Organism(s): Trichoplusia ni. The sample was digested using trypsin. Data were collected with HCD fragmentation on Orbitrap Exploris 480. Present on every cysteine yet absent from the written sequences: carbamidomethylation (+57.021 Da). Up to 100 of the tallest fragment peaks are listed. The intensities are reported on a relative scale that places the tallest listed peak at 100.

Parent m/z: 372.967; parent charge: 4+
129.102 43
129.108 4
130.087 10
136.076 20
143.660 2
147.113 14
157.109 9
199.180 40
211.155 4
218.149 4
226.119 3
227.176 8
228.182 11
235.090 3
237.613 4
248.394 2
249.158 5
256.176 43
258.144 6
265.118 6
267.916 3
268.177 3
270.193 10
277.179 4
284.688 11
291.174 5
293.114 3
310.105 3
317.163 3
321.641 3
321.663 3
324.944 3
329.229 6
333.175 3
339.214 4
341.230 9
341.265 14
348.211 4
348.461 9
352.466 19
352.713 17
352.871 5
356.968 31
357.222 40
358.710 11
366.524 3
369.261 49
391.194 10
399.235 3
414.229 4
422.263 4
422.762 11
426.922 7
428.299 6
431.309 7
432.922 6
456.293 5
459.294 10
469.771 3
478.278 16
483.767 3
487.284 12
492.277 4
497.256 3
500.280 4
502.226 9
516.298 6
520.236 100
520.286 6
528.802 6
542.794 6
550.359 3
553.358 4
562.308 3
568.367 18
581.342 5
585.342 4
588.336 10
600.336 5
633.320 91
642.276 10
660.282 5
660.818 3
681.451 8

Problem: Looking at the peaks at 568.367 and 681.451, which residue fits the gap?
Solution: Taking the difference yields 113.084, in agreement with leucine or isoleucine (L/I), residue mass 113.084.

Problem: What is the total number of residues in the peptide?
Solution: Number of residues: 11.

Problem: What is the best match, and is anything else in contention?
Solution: {"RVLM[+15.9949]EYIHRKK": 0.99}

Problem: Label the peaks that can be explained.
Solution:
- y1-18, 129.102
- y1-17, 130.087
- imm(Y), 136.076
- y1, 147.113
- a2, 228.182
- b2, 256.176
- y4^2+, 284.688
- y5^2+, 341.230
- a3, 341.265
- prec-64^4+, 356.968
- prec-64^4+ iso1, 357.222
- b3, 369.261
- internal HRK, 422.263
- y6^2+, 422.762
- y3, 431.309
- y7-18^2+, 478.278
- y7^2+, 487.284
- b4, 516.298
- y4-18, 550.359
- y4, 568.367
- b5-64, 581.342
- y5, 681.451